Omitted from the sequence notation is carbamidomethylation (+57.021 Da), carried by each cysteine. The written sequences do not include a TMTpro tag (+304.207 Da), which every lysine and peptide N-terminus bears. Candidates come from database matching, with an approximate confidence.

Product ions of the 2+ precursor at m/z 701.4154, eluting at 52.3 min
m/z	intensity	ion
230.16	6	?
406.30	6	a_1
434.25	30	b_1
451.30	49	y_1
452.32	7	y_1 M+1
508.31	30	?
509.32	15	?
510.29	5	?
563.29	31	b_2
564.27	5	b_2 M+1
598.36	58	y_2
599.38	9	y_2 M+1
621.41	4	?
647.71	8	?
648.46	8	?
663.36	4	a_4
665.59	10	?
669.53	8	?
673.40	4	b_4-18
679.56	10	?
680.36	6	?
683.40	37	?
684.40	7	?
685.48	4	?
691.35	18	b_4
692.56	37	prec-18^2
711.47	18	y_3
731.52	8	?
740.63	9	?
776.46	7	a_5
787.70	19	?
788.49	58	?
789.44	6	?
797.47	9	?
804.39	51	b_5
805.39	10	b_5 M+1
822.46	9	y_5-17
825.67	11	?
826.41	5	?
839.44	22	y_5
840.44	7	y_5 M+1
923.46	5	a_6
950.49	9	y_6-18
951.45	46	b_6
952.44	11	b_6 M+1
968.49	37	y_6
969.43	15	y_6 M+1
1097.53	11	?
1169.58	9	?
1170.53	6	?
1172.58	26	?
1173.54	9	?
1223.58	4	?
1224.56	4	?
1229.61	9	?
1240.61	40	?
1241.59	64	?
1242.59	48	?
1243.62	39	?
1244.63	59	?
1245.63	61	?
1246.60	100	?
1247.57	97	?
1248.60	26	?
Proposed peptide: EEGAIFK [fairly confident]
Elemental formula: C52[13C]14H106N10[15N]4O18; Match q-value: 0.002; Measured neutral mass: 1400.816 Da

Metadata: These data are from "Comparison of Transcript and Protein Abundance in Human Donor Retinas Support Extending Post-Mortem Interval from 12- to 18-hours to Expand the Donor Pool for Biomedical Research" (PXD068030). Sampled organism(s): Homo sapiens. The peptides result from digestion with trypsin. These are CID spectra acquired on Orbitrap Eclipse. Fragments were measured at unit resolution, so match them within 0.5 m/z.